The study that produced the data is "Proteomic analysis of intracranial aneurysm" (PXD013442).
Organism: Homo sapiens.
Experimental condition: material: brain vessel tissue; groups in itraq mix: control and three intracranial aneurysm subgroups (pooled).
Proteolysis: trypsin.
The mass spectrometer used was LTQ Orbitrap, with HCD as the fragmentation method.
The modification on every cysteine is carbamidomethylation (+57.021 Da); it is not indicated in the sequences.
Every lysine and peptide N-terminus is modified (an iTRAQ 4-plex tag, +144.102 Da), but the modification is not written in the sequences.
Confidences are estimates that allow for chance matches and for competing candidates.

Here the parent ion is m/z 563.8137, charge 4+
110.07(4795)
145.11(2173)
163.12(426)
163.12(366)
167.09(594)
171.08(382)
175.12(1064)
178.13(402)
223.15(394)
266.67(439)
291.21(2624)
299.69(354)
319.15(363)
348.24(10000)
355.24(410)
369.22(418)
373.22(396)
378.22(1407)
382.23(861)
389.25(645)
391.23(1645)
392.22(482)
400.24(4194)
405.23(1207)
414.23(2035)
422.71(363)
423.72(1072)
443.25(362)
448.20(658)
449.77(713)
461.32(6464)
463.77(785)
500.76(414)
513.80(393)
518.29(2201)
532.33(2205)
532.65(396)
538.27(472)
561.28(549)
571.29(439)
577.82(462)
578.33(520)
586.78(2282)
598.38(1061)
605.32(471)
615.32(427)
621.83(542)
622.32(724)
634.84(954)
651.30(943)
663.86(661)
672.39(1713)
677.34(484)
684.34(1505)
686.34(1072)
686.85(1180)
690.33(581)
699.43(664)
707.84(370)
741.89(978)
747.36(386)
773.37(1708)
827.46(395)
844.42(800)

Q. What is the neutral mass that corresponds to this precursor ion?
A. The value is 2251.226 Da, the product of (m/z − 1.00728) and 4.

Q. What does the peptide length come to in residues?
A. Length: 17 residues.

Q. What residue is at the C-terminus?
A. Lysine [K].

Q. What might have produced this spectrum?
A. KDGTHVVENVDATHIGK
Confidence: 0.99

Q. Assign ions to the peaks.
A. y1 291.21; y2 348.24; y3 461.32; y4 598.38; y4 2+ 299.69; y5 699.43; y7 2+ 443.25; y11 2+ 663.86; b2 532.33; b2 2+ 266.67; b5 827.46; b5 2+ 414.23; b6 2+ 463.77; b8 2+ 577.82; b9 2+ 634.84; b11 2+ 741.89; y10-H2O 2+ 605.32; b4-H2O 672.39; b5-H2O 2+ 405.23; imm H 110.07; cleaved tag 145.11; b8 2+ M+1 578.33

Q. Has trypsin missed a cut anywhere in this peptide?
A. The chain stayed uncut after K1, which makes 1.